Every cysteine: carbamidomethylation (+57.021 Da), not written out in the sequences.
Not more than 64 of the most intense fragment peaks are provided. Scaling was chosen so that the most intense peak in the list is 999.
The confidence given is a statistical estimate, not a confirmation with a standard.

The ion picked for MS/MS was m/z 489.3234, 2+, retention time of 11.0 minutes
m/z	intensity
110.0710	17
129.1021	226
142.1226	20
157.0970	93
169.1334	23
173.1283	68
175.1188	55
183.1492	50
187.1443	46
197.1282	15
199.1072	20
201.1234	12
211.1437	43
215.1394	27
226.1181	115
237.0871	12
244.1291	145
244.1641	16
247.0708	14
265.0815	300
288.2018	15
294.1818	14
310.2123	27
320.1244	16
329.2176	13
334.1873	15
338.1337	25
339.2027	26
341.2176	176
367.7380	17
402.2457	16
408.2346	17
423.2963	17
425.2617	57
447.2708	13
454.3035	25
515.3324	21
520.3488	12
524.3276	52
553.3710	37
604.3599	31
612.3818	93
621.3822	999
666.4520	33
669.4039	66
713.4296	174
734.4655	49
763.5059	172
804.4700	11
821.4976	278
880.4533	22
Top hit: LTPLVLPPK
Match confidence: strong
Elemental formula: C48H84N10O11
Calculated mass: 976.6321 Da
Mass error: +0.1 ppm
Share of listed intensity explained: 20%
Bonds covered: 6 of 8
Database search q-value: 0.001
Precursor neutral mass: 976.632 Da
Marked peaks:
110.0710	17	n/a
129.1021	226	y1-H2O
142.1226	20	n/a
157.0970	93	n/a
169.1334	23	n/a
173.1283	68	n/a
175.1188	55	n/a
183.1492	50	n/a
187.1443	46	a2
197.1282	15	b2-H2O
199.1072	20	n/a
201.1234	12	n/a
211.1437	43	n/a
215.1394	27	b2
226.1181	115	n/a
237.0871	12	n/a
244.1291	145	n/a
244.1641	16	y2
247.0708	14	n/a
265.0815	300	n/a
288.2018	15	n/a
294.1818	14	b3-H2O
310.2123	27	n/a
320.1244	16	n/a
329.2176	13	n/a
334.1873	15	n/a
338.1337	25	n/a
339.2027	26	n/a
341.2176	176	y3
367.7380	17	n/a
402.2457	16	n/a
408.2346	17	n/a
423.2963	17	n/a
425.2617	57	n/a
447.2708	13	n/a
454.3035	25	y4
515.3324	21	n/a
520.3488	12	n/a
524.3276	52	n/a
553.3710	37	y5
604.3599	31	n/a
612.3818	93	n/a
621.3822	999	n/a
666.4520	33	y6
669.4039	66	n/a
713.4296	174	n/a
734.4655	49	n/a
763.5059	172	y7
804.4700	11	n/a
821.4976	278	n/a
880.4533	22	n/a

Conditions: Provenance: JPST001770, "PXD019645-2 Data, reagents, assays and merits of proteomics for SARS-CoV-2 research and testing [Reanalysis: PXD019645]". The protease used was trypsin. Source instrument: Orbitrap Fusion Lumos.